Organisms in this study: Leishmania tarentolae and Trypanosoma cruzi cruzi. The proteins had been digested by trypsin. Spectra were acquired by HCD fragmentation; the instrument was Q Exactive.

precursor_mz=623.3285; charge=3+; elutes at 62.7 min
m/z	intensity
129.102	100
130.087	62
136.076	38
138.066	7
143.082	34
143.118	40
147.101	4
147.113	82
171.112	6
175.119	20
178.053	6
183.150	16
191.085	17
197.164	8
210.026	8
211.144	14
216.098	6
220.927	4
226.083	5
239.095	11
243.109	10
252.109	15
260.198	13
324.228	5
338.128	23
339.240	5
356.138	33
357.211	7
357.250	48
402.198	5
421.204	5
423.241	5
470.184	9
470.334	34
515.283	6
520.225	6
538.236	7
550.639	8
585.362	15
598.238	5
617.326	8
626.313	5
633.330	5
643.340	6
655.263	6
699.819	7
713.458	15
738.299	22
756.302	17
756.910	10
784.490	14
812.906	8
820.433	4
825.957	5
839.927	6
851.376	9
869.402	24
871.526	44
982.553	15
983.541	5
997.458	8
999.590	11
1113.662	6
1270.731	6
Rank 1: SMHNQGTLQSAKDLPIK (very high, 99%)
Molecular formula: C79H134N24O26S
Error: +0.8 ppm
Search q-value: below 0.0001
Protein: Uncharacterized protein (LtaPh_2824300, A0A640KLN4)
Position in protein: 218-234
Taxon: Leishmania tarentolae
Precursor neutral mass: 1866.964 Da
Stretches of unproven order: S1-M2
Peak assignments: 147.113 = y1; 260.198 = y2; 357.250 = y3; 470.334 = y4; 585.362 = y5; 713.458 = y6; 784.490 = y7; 871.526 = y8; 999.590 = y9; 1270.731 = y12; 756.910 = y14^2; 550.639 = y15^3; 356.138 = b3; 470.184 = b4; 598.238 = b5; 655.263 = b6; 756.302 = b7; 869.402 = b8; 997.458 = b9; 699.819 = b13^2; 129.102 = y1-18; 130.087 = y1-17; 339.240 = y3-18; 982.553 = y9-17; 338.128 = b3-18; 738.299 = b7-18; 851.376 = b8-18; 191.085 = a2; 617.326 = parent-18^3; 183.150 = int LP-28; 211.144 = int LP; 216.098 = int QS; 243.109 = int NQ; 252.109 = int HN; 324.228 = int LPI; 357.211 = int KDL; 402.198 = int SAKD